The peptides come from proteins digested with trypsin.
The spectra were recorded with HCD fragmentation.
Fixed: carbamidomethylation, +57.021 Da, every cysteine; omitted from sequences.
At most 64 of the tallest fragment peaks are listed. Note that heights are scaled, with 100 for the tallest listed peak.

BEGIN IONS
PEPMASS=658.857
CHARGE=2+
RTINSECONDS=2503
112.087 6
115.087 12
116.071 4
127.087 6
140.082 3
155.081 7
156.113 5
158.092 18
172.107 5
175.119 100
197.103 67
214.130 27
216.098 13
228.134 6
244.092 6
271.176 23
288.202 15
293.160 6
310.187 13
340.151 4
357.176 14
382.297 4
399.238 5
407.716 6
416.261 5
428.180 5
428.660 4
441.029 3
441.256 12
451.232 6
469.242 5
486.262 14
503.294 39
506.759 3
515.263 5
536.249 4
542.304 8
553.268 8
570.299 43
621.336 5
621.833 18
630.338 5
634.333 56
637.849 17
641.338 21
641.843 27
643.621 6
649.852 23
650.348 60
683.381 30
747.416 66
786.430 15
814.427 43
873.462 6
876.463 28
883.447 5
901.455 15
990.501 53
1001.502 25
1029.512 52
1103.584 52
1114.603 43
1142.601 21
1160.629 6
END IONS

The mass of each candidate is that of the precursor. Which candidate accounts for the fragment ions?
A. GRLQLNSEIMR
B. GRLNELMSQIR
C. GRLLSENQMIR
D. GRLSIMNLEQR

B: GRLNELMSQIR.

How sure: near certain
Identified fragments:
175.119  y1
288.202  y2
416.261  y3
503.294  y4
634.333  y5
747.416  y6
876.463  y7
990.501  y8
1103.584  y9
214.130  b2
441.256  b4
570.299  b5
683.381  b6
814.427  b7
407.716  b7^2
901.455  b8
451.232  b8^2
1029.512  b9
515.263  b9^2
1142.601  b10
158.092  y1-NH3
271.176  y2-NH3
399.238  y3-NH3
486.262  y4-NH3
621.336  y10-H2O^2
621.833  y10-NH3^2
197.103  b2-NH3
310.187  b3-NH3
553.268  b5-NH3
883.447  b8-H2O
542.304  a5
786.430  a7
873.462  a8
1114.603  a10
649.852  prec-H2O^2
650.348  prec-NH3^2
216.098  int(SQ)
228.134  int(LN)
244.092  int(NE)
357.176  int(LNE)
112.087  imm R-NH3